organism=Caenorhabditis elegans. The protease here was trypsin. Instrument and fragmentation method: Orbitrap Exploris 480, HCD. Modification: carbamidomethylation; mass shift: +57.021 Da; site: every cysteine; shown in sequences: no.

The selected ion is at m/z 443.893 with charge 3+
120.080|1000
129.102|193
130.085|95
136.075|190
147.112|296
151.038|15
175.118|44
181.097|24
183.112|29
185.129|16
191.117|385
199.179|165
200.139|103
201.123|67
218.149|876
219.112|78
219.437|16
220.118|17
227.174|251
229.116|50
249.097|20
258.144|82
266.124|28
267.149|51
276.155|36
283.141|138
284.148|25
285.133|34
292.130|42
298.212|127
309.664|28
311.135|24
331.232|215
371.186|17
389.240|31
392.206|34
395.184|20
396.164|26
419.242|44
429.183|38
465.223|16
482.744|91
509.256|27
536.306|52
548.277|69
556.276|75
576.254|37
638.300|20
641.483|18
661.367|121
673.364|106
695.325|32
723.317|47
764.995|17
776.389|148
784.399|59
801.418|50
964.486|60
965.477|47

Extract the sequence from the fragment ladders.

With a charge of 3+, the precursor at m/z 443.893 amounts to 1328.657 Da as a neutral molecule.

y series | from C-terminus | start H2O + H+ (19.018):
y1 147.112: +128.094 = K
y2 276.155: +129.043 = E
y3 389.240: +113.085 = L/I
y4 536.306: +147.066 = F
y5 673.364: +137.058 = H
y6 801.418: +128.054 = Q
y7 964.486: +163.068 = Y
Whole peptide (MH+) minus the last y ion: 365.18 = an unassigned stretch

These singly charged ions give only part of the sequence: [gap 365.18]YQHFLEK. Leu and Ile weigh the same, so both are written L.

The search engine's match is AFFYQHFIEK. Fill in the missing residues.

AFF accounts for the 365.18 gap (calc. 365.174).
The peptide's calculated mass is 1328.655 Da.

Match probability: 99%
Peaks accounted for: 120.080 imm. F; 129.102 y1-H2O; 130.085 y1-NH3; 136.075 imm. Y; 147.112 y1; 191.117 a2; 219.112 b2; 258.144 y2-H2O; 266.124 internal QH; 276.155 y2; 283.141 internal FY-CO; 285.133 internal HF; 292.130 internal YQ; 311.135 internal FY; 371.186 y8^3+; 389.240 y3; 392.206 y6-H2O^2+; 429.183 internal YQH; 482.744 y7^2+; 536.306 y4; 556.276 y8^2+; 576.254 internal FYQH; 673.364 y5; 784.399 y6-NH3; 801.418 y6; 964.486 y7